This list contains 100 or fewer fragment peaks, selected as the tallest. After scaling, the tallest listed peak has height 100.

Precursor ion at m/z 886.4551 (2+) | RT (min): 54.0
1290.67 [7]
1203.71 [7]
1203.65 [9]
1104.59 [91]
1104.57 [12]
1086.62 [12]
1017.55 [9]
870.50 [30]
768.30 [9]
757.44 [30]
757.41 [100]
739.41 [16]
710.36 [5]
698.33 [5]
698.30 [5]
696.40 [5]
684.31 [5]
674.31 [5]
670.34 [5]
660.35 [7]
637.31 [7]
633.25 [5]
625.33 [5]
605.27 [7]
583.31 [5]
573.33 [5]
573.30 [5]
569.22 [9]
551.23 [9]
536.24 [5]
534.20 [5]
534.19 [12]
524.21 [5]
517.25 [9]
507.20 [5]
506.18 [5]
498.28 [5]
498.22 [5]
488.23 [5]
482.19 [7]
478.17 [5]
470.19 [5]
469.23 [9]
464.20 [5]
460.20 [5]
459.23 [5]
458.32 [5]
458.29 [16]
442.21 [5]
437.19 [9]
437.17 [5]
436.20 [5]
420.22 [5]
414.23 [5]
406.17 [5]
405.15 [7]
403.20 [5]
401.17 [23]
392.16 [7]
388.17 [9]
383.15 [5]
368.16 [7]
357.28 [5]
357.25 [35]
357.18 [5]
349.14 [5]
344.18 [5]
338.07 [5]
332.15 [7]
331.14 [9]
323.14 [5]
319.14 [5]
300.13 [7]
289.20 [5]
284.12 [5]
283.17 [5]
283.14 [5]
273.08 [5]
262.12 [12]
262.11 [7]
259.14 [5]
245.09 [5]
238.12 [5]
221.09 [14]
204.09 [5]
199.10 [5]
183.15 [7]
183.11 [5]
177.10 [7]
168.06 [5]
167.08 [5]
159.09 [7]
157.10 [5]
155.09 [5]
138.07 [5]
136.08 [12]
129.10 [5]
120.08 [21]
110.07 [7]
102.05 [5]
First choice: YGFNSVSFIPSDTPLK
How sure: 0.99
Runners-up: n/a
Modifications: none | Protein's organism: Cannabis sativa | Observed mass: 1770.896 Da | Order not shown by the fragments: Y1-G2, P14-K16
Ions assigned: 357.25 = y3+, 458.29 = y4+, 573.33 = y5+, 660.35 = y6+, 757.41 = y7+, 870.50 = y8+, 1017.55 = y9+, 1104.59 = y10+, 1203.65 = y11+, 1290.67 = y12+, 221.09 = b2+, 368.16 = b3+, 129.10 = y1-H2O+, 739.41 = y7-H2O+, 464.20 = b4-H2O+, 551.23 = b5-H2O+, 262.12 = int. FN, 319.14 = int. GFN, 406.17 = int. GFNS, 498.22 = int. PSDTP, 120.08 = imm F

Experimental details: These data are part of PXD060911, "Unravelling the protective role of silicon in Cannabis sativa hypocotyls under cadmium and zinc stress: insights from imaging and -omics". This one is from Cannabis sativa. Experimental condition: material: hypocotyl; treatment: cadmium + silicon. Protein digestion was performed with trypsin. Tandem mass spectra were obtained on TripleTOF 6600 by means of CID fragmentation.